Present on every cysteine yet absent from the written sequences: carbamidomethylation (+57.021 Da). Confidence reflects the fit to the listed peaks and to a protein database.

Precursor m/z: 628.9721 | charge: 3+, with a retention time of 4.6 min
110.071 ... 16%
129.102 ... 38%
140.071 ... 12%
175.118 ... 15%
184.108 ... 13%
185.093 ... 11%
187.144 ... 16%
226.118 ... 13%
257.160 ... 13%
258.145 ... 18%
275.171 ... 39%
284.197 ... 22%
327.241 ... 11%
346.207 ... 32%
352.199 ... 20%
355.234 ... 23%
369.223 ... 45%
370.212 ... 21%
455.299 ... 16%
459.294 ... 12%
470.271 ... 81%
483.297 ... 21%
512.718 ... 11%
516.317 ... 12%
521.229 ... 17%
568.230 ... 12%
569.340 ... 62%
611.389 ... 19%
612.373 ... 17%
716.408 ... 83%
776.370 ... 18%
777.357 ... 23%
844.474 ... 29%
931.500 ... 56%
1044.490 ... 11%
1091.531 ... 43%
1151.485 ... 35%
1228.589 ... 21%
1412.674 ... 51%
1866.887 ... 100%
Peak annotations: 175.118 -> y1+ +R, 369.223 -> y3+ +PP, 470.271 -> y4+ +T, 569.340 -> y5+ +V, 716.408 -> y6+ +F, 844.474 -> y7+ +Q, 931.500 -> y8+ +S, 1091.531 -> y9+ +C, 1228.589 -> y10+ +H, 1412.674 -> y12+ +PS, 521.229 -> b9++, 352.199 -> y3-NH3+, 776.370 -> b7-H2O+, 777.357 -> b7-NH3+, 1151.485 -> b10-H2O+, 185.093 -> int(PS), 110.071 -> H immonium
Rank 1: QTDKPSHCSQFVTPPR (near certain)
Error: -0.2 ppm | Precursor neutral mass: 1883.894 Da | Order not fixed by the main ion series: Q1-K4, P5-S6

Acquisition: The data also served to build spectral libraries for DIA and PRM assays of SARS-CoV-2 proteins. Peptides were produced with trypsin as the protease. The mass spectrometer used for acquisition was Orbitrap Fusion Lumos.